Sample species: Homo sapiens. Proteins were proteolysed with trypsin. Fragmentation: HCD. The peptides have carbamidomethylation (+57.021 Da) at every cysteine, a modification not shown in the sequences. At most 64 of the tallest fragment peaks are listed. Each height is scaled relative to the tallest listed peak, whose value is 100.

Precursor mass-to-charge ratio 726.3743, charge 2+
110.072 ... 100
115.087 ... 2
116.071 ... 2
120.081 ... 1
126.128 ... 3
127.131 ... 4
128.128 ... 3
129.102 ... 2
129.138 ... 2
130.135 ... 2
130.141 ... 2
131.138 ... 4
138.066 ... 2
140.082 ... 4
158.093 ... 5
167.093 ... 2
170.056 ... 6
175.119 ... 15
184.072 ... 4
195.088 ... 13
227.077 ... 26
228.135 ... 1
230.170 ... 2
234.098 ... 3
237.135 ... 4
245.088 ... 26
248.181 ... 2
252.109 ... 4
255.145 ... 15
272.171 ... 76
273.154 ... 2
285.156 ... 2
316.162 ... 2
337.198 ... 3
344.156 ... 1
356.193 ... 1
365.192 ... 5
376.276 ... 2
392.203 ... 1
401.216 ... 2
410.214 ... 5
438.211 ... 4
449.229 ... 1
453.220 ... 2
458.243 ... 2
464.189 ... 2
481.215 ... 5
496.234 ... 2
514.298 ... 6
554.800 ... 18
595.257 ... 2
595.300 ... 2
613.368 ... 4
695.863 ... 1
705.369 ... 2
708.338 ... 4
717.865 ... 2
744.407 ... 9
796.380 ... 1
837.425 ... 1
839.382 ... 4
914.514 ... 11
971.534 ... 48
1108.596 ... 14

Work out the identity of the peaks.
y1 +R (175.12), y2 +P (272.17), y3 +E (401.22), y4 +L (514.30), y5 +V (613.37), y6 +M (744.41), y8 +GL (914.51), y9 +G (971.53), y10 +H (1108.60), y10 2+ (554.80), b3 +[+43.0058]-GSG (245.09), b4 +V (344.16), b5 +H (481.22), b7 +GG (595.26), b8 +L (708.34), b9 +M (839.38), y1-NH3 (158.09), y2-NH3 (255.15), b2-H2O (170.06), b3-H2O (227.08), a4 (316.16), a5 (453.22), prec-NH3 2+ (717.87), int(HG-CO) (167.09), int(HG) (195.09), int(GGL) (228.14), int(VH) (237.14), int(HGG) (252.11), int(HGGL) (365.19), imm. H (110.07)

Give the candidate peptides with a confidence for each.
[+43.0058]-GSGVHGGLMVLEPR
Estimated probability: 99%
Alternative assignments: none in contention

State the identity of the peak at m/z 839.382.
The signal at m/z 839.382 corresponds to b9, namely the first 9 residues (GSGVHGGLM), charge 1+.

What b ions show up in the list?
b3, b4, b5, b7, b8 and b9.

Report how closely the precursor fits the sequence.
The mass error is -0.7 ppm, as the calculated m/z is 726.3748.